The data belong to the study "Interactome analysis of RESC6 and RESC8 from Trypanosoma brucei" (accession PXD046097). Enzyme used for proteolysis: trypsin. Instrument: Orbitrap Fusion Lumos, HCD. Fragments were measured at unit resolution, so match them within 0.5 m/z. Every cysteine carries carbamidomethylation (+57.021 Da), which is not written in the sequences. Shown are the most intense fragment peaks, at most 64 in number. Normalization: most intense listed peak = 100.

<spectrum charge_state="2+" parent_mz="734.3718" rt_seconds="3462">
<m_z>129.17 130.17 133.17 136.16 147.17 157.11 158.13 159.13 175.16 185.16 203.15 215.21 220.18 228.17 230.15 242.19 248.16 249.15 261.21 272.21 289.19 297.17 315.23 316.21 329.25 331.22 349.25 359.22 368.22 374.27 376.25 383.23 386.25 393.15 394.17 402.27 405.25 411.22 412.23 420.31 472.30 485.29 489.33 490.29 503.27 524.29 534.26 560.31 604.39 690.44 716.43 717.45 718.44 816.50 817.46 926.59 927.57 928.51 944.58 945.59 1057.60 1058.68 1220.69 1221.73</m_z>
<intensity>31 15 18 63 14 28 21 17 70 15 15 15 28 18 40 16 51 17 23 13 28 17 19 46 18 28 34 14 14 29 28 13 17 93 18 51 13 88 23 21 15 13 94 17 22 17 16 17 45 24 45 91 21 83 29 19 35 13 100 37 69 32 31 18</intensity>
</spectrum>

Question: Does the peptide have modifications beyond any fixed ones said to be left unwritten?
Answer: Nope.

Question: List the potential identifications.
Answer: CSYLQVLDLSNR (almost certain, 99%)

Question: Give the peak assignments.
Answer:
| m/z | ion |
|---|---|
| 133.17 | a1 |
| 136.16 | immonium Y |
| 157.11 | y1-H2O |
| 175.16 | y1 |
| 220.18 | a2 |
| 230.15 | b2-H2O |
| 248.16 | b2 |
| 272.21 | y2-NH3 |
| 289.19 | y2 |
| 359.22 | y3-NH3 or y6++ |
| 376.25 | y3 |
| 383.23 | a3 |
| 393.15 | b3-H2O |
| 394.17 | b3-H2O iso1 |
| 411.22 | b3 |
| 412.23 | b3 iso1 |
| 472.30 | y4-NH3 |
| 489.33 | y4 |
| 490.29 | y4 iso1 |
| 524.29 | b4 |
| 604.39 | y5 |
| 717.45 | y6 |
| 718.44 | y6 iso1 |
| 816.50 | y7 |
| 817.46 | y7 iso1 |
| 926.59 | y8-H2O |
| 944.58 | y8 |
| 945.59 | y8 iso1 |
| 1057.60 | y9 |
| 1058.68 | y9 iso1 |
| 1220.69 | y10 |
| 1221.73 | y10 iso1 |